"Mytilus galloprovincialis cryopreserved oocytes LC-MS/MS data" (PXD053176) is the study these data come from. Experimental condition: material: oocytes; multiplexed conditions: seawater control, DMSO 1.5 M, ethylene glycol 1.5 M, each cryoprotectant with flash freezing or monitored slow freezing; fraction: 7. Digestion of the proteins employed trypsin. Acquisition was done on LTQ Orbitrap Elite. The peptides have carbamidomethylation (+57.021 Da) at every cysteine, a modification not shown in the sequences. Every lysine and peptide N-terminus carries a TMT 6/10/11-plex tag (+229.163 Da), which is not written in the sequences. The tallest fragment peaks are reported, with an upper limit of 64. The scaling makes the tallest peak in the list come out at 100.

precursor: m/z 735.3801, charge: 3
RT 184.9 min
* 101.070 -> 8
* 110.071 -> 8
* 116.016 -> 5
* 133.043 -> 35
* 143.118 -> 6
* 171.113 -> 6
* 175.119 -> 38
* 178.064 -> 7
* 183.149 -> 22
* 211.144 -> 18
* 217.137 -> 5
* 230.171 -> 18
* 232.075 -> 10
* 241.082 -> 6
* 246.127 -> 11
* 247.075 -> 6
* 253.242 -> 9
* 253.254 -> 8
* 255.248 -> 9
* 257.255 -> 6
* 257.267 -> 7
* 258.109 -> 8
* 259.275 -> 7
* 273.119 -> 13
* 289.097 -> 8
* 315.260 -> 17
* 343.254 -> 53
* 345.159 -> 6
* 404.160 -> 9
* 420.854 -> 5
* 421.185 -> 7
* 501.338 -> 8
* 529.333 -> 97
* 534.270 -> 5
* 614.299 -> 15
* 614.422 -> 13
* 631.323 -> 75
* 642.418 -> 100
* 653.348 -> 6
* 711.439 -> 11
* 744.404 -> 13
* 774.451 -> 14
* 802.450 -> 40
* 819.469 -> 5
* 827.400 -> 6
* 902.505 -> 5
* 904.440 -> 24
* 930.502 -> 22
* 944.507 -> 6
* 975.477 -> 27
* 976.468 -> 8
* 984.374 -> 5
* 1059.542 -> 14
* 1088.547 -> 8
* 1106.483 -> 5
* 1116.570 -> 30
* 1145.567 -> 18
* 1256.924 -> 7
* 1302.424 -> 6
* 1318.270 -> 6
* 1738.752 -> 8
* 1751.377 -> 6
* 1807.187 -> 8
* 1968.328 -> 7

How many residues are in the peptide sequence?
The peptide has 16 residues.

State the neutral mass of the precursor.
2203.118 Da, which is the difference m/z − 1.00728 multiplied by 3.

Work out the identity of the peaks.
175.119 y1, 421.185 y3, 534.270 y4, 631.323 y5, 744.404 y6, 904.440 y7, 975.477 y8, 1088.547 y9, 1145.567 y10, 343.254 b1, 529.333 b2, 642.418 b3, 802.450 b4, 930.502 b5, 1059.542 b6, 1116.570 b7, 273.119 y2-NH3, 404.160 y3-NH3, 614.299 y5-NH3, 315.260 a1, 501.338 a2, 614.422 a3, 774.451 a4, 143.118 int(GL-CO), 171.113 int(GL), 183.149 int(LP-CO), 211.144 int(LP), 232.075 int(AC), 247.075 int(MD), 258.109 int(QE), 289.097 int(CQ), 345.159 int(LAC), 101.070 imm(Q), 133.043 imm(C(cam)), 230.171 intact tag

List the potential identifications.
LWLCQEGLACLPLMDR (prob. 99%)

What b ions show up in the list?
b1, b2, b3, b4, b5, b6 and b7.

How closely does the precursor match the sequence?
Using the theoretical m/z of 735.3791, one obtains an error of +1.4 ppm.